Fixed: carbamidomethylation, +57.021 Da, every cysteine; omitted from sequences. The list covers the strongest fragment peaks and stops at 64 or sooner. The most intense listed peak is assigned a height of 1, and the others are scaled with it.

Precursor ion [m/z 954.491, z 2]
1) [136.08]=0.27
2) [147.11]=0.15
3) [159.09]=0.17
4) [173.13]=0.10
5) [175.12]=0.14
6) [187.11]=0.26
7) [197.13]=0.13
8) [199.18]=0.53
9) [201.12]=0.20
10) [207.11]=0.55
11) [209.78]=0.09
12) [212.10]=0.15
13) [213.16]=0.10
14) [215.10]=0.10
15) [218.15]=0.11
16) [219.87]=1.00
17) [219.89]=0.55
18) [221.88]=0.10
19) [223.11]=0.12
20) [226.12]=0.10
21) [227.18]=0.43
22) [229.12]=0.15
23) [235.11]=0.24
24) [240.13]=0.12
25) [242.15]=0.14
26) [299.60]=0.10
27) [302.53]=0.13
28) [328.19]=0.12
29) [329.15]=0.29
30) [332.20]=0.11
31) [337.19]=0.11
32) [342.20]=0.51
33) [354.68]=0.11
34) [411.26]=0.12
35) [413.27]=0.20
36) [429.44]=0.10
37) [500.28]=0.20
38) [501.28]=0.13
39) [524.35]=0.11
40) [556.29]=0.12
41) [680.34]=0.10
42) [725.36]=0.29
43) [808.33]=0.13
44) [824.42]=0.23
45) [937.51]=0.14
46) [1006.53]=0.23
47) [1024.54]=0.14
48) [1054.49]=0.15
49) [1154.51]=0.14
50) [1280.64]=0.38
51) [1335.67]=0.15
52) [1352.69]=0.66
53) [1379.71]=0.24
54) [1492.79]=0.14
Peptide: LLDVDPENRLDVLSFY (90%)
Modified residues: none | Calculated monoisotopic mass: 1906.9676 Da | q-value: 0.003 | Protein match: Rhoptry kinase family protein ROP39 (BN1205_072800, V4Z9F7) | Protein positions: 541-556 | Organism: Toxoplasma gondii | Precursor neutral mass: 1906.967 Da | Order not fixed by the main ion series: V4-D5, P6-D11, F15-Y16
Peak identities:
mz,ion
136.08,Imm-Y
199.18,a2
227.18,b2
328.19,internal-LDV
329.15,y2
342.20,b3
556.29,b5
725.36,y6-18
1280.64,b11
1335.67,y11-17
1352.69,y11
1379.71,b12
1492.79,b13

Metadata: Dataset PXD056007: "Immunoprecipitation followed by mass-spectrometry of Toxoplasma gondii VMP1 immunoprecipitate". Derived from Toxoplasma gondii RH. Recorded for this sample: strain: RH TIR1; material: tachyzoites grown in human foreskin fibroblasts; genotype: VMP1 auxin-inducible degron, HA-tagged; treatment: no auxin (IAA); time: 48 h post-infection; extract: anti-HA immunoprecipitate. Digestion protease: trypsin. MS instrument: Q Exactive HF | fragmentation: HCD.